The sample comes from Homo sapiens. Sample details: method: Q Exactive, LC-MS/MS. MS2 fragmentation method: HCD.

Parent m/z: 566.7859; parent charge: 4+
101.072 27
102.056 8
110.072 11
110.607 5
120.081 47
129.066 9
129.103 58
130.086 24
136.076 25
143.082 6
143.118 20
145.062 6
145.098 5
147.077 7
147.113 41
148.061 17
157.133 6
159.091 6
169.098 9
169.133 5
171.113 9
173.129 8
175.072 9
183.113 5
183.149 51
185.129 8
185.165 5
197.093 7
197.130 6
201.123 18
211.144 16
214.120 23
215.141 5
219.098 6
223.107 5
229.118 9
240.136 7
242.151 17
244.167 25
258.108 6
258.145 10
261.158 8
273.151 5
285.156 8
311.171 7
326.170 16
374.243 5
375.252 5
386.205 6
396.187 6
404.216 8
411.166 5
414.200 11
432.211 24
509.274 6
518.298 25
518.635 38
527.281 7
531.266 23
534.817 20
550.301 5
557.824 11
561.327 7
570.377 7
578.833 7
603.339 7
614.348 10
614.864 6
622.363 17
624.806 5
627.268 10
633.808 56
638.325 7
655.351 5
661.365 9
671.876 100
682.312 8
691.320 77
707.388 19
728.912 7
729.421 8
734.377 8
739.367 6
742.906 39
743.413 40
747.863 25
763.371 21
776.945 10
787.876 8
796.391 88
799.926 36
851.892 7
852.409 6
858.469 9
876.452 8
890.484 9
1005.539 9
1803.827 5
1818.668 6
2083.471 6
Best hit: SSTGVLQPLDGFGELC[Carbamidomethyl]HRYK
Conf.: 99%
Modifications: carbamidomethylation on C16 | Chemical formula: C99H154N28O31S | Precursor mass error: +3.9 ppm | Backbone bonds with an ion: 10 of 19
Matched peaks: imm(Q) (101.07); imm(E) (102.06); imm(H) (110.07); imm(F) (120.08); y1-H2O (129.10); y1-NH3 (130.09); imm(Y) (136.08); a2 (147.08); y1 (147.11); b2 (175.07); internal-TGV-H2O (240.14); b3-H2O (258.11); internal-TGV (258.15); internal-PLD (326.17); a5 (404.22); b5-H2O (414.20); b5 (432.21); b6-H2O (527.28); y13³⁺ (531.27); y4 (603.34); y10-H2O²⁺ (624.81); y10²⁺ (633.81); y11-H2O²⁺ (682.31); y11²⁺ (691.32); y12²⁺ (747.86); y5 (763.37); y13-NH3²⁺ (787.88); y13²⁺ (796.39); y6 (876.45)